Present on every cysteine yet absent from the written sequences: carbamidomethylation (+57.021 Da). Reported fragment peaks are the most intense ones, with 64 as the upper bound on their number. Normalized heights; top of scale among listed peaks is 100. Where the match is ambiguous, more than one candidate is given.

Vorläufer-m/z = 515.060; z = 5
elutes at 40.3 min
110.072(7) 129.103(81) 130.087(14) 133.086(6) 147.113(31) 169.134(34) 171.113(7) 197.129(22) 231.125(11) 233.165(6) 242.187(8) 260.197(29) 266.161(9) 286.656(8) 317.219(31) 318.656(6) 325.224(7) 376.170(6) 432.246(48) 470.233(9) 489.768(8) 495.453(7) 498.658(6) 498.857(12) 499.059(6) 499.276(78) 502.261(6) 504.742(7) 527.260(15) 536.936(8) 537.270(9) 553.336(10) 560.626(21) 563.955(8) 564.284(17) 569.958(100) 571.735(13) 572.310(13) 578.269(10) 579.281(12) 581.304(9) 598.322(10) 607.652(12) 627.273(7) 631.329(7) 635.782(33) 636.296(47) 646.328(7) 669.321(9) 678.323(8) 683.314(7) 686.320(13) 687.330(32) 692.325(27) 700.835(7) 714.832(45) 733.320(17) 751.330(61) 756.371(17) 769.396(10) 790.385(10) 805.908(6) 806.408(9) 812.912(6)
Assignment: KHDSIKDDSEDLKPVIDGM[+15.9949]DGIK (almost certain, 99%)
PTMs: oxidation on M19
Theoretical neutral mass: 2570.2534 Da
Share of listed intensity explained: 64%
Protein: Protein kinase C zeta type (PRKCZ, Q05513)
Protein positions: 220-242
Taxon: Homo sapiens
Precursor neutral mass: 2570.264 Da
Residues whose order the peaks leave open: K1-H2, D3-I5, K6-D8, S9-E10
Ion assignments:
ion	m/z
b15+++	569.958
y1-H2O+	129.103
y7+	751.330
y4+	432.246
int PV-CO	169.134
b11++	635.782
y7-CH4SO+	687.330
y3+	317.219
y1+	147.113
y2+	260.197
b12++	692.325
int PV	197.129
b13++	756.371
y7-H2O+	733.320
b5-NH3+	564.284
y1-NH3+	130.087
y5+	579.281
b16+++	607.652
b10++	578.269
b2+	266.161
b5+	581.304
b14+++ M+1	537.270
b8++	470.233
y6-CH4SO++	286.656
y2-H2O+	242.187
b14+++	536.936
int KPV	325.224
b12-H2O++	683.314
b11-NH3++	627.273
immonium H	110.072
b9-H2O++	504.742
int GI	171.113
y6++	318.656
y7++	376.170
prec-CH4SO^5	502.261

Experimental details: The sample derives from Homo sapiens. Protease: trypsin. The data were collected using HCD fragmentation.